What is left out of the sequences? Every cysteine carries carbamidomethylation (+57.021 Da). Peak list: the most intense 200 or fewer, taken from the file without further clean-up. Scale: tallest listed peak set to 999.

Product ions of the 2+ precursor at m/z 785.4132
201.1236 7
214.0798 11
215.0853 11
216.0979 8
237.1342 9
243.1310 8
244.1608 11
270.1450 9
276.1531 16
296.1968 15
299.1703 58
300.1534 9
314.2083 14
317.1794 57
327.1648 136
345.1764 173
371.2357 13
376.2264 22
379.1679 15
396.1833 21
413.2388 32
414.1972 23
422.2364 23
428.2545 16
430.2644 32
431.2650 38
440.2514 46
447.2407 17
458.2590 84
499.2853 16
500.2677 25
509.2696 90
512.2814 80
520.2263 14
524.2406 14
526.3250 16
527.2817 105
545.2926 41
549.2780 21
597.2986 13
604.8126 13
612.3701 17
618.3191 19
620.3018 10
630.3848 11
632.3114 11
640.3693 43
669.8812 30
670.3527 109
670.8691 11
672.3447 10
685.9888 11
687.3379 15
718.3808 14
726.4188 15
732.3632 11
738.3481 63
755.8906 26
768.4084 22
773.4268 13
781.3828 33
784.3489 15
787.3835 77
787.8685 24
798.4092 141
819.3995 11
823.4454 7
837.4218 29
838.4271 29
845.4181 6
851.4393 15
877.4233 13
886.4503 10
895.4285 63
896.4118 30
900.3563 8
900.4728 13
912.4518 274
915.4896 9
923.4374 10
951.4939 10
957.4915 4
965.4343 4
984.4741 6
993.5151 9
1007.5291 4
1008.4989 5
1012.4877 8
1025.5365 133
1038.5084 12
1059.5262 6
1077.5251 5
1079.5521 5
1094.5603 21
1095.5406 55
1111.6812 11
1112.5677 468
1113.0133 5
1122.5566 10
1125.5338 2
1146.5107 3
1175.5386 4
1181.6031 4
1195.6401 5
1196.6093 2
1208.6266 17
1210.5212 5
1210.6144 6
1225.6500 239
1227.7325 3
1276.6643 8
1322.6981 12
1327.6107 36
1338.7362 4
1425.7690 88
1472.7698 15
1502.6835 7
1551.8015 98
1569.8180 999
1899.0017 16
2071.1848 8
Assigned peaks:
- 276.1531: y(2) +EK
- 512.2814: y(4) +HV
- 670.3527: y(6) +GT
- 798.4092: y(7) +Q
- 912.4518: y(8) +N
- 1025.5365: y(9) +L
- 1112.5677: y(10) +S
- 1225.6500: y(11) +I
- 1338.7362: y(12) +I
- 1425.7690: y(13) +S
- 345.1764: b(4)
- 458.2590: b(5) +I
- 545.2926: b(6) +S
- 900.4728: b(9) +LNQ
- 957.4915: b(10) +G
- 781.3828: y(7)-NH3
- 895.4285: y(8)-NH3
- 1007.5291: y(9)-H2O
- 1094.5603: y(10)-H2O
- 1095.5406: y(10)-NH3
- 1208.6266: y(11)-NH3
- 604.8126: y(11)-NH3++
- 214.0798: b(3)-H2O
- 327.1648: b(4)-H2O
- 440.2514: b(5)-H2O
- 527.2817: b(6)-H2O
- 640.3693: b(7)-H2O
- 1276.6643: b(13)-H2O
- 317.1794: a(4)
- 430.2644: a(5)
- 1569.8180: p
- 201.1236: SI internal
- 237.1342: HV internal
- 296.1968: SII-H2O internal
- 314.2083: SII internal
Call: GSSIISLNQGTHVEK (99%)
PTMs: none
Elemental formula: C66H112N20O24
Monoisotopic mass: 1568.8158 Da
Precursor mass error: -2.5 ppm
Cleavages seen: 11 of 14
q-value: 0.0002
Source protein: Zinc finger protein 978 (Zfp978, A2A7I1)
Protein positions: 156-170
Species: Mus musculus
Stretches of unproven order: G1-S2, H12-V13, E14-K15

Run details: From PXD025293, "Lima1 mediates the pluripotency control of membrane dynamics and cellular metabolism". The biological source of the sample is Mus musculus. Recorded for this sample: treatment: proximity-dependent biotinylation of Lima1 interactors; extract: anti-biotin antibody enrichment of biotinylated peptides. Proteins were proteolysed with trypsin. Tandem mass spectra were obtained on timsTOF Pro. Multiply charged fragments may be listed at their singly charged m/z, since the data were charge-deconvoluted.